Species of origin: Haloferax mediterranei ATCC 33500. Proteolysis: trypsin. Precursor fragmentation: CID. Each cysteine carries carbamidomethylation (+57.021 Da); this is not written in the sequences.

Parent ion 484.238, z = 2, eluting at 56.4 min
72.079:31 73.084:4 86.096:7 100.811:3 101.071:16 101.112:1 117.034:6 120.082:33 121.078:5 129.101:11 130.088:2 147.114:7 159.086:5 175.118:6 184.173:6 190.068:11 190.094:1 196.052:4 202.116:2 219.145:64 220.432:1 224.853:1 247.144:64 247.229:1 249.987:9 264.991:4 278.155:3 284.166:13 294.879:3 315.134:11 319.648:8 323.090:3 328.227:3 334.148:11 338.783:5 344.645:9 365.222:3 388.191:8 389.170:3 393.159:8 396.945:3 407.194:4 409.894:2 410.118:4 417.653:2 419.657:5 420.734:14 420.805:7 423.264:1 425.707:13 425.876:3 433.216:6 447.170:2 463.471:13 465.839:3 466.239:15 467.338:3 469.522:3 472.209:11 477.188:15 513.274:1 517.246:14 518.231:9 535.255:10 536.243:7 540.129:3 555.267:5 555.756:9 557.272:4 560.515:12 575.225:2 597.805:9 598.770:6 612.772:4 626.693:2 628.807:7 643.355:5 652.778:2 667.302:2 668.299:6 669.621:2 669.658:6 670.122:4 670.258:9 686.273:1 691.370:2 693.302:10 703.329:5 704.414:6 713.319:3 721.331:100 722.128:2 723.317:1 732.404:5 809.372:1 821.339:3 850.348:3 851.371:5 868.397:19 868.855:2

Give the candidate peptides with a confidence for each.
VFWQEMK [99%]

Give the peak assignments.
ion	m/z
imm. V	72.079
imm. V 13C	73.084
imm. Q	101.071
imm. F	120.082
y1-H2O	129.101
y1-NH3	130.088
y1	147.114
a2	219.145
b2	247.144
y2	278.155
y3	407.194
y6-H2O²⁺	425.707
b3	433.216
y4-H2O	517.246
y4-NH3	518.231
y4	535.255
internal WQEM	575.225
y5-H2O	703.329
y5	721.331
y6-NH3	851.371
y6	868.397